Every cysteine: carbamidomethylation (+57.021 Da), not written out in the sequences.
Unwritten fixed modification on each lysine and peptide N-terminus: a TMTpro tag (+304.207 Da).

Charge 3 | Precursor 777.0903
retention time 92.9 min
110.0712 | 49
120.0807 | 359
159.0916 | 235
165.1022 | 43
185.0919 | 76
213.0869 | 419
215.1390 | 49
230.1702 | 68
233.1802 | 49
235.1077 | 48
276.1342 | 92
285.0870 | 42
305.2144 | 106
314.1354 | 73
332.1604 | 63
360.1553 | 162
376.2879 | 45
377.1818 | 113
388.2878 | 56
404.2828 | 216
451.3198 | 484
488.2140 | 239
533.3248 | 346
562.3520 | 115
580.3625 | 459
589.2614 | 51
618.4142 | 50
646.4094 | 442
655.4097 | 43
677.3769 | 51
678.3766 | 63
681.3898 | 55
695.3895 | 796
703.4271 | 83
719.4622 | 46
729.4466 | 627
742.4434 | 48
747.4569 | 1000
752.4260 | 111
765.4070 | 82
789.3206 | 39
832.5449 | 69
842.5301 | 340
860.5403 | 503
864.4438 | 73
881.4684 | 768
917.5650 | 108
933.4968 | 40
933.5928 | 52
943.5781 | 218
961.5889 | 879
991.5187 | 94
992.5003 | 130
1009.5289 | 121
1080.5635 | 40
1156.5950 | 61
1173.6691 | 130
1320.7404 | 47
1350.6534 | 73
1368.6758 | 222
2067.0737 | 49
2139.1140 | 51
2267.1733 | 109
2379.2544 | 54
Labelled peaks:
y1 +K	451.3198
y2 +E	580.3625
y3 +D	695.3895
y4 +W	881.4684
y5 +Q	1009.5289
y6 +F	1156.5950
y8 +PD	1368.6758
b1 +V	404.2828
b2 +E	533.3248
b3 +L	646.4094
b4 +T	747.4569
b5 +I	860.5403
b6 +T	961.5889
b8 +PD	1173.6691
b9 +F	1320.7404
y2-H2O	562.3520
y3-H2O	677.3769
y4-NH3	864.4438
y5-H2O	991.5187
y5-NH3	992.5003
y8-H2O	1350.6534
b4-H2O	729.4466
b5-H2O	842.5301
b6-H2O	943.5781
a1	376.2879
a3	618.4142
a4	719.4622
a5	832.5449
a6	933.5928
int. PD-CO	185.0919
int. PD	213.0869
int. LT	215.1390
int. FQ	276.1342
int. TPD	314.1354
int. PDF	360.1553
int. PDFQ	488.2140
int. PDFQWD	789.3206
imm(F)	120.0807
imm(W)	159.0916
whole tag	305.2144
Candidate: VELTITPDFQWDEK (99%)
Modifications: only the fixed ones; Intensity explained: 87%; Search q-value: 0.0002; Residues whose order the peaks leave open: P7-D8

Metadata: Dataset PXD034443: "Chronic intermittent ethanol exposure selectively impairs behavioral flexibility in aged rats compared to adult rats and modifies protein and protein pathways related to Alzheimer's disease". Taxon: Rattus norvegicus. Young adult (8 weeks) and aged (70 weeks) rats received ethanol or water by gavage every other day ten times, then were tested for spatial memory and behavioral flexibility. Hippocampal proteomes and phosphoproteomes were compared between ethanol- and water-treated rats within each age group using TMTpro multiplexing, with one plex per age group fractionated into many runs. Recorded for this sample: material: hippocampus; time: aged (70 weeks old at start); tmt mix: ethanol gavage and water gavage rats; fraction: 1. Digested with trypsin. Tandem mass spectra were obtained on Q Exactive HF.